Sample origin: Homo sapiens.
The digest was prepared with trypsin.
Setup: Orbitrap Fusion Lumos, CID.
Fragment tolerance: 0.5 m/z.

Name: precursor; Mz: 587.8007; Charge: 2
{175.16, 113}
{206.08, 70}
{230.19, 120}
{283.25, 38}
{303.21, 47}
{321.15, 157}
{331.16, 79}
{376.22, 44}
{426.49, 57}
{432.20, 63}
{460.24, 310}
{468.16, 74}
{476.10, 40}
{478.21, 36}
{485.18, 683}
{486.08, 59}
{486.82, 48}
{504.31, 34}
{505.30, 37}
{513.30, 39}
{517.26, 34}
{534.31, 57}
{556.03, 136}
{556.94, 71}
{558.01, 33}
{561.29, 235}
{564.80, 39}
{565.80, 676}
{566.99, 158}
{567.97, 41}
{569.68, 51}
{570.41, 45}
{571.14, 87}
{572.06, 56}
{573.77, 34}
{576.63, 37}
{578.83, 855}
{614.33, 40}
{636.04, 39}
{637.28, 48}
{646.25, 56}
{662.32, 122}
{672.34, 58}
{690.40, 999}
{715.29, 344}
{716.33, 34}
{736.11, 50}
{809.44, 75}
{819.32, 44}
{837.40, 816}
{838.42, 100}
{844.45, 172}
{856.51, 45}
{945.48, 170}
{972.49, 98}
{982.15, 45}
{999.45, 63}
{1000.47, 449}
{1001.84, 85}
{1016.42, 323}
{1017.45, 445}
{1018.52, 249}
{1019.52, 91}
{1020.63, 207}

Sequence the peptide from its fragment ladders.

Precursor m/z = 587.8007, charge = 2+, neutral mass = 1173.587 Da.

Take water plus a proton (19.018) as the start and read the y series from the C-terminus:
y1 175.16: +156.14 = R
y3 485.18: +310.02 = a gap that fits F + Y, or M(+15.99) + Y (order open)
y4 614.33: +129.15 = E
y5 715.29: +100.96 = T
y6 844.45: +129.16 = E
MH+ exceeds the last y ion by 330.14, corresponding to T with the terminal +229.16

b ladder as read from the N-terminus, with a proton (1.007) as the base:
b1 331.16: +330.15 = T with the terminal +229.16
b2 460.24: +129.08 = E
b3 561.29: +101.05 = T
b4 690.40: +129.11 = E
b5 837.40: +147.00 = F
b6 1000.47: +163.07 = Y
From the final b ion to the full peptide (MH+, water subtracted): 156.11 = R

The assignment is [TMT6plex]-TETEFYR, and calculation gives its mass as 1173.587 Da.

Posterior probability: 99%
Annotated peaks:
175.16  y1
303.21  a1
321.15  y2-NH3
331.16  b1
432.20  a2
460.24  b2
468.16  y3-NH3
485.18  y3
486.08  y3 M+1
561.29  b3
578.83  precursor-H2O++
614.33  y4
662.32  a4
672.34  b4-H2O
690.40  b4
715.29  y5
716.33  y5 M+1
809.44  a5
819.32  b5-H2O
837.40  b5
838.42  b5 M+1
844.45  y6
972.49  a6
1000.47  b6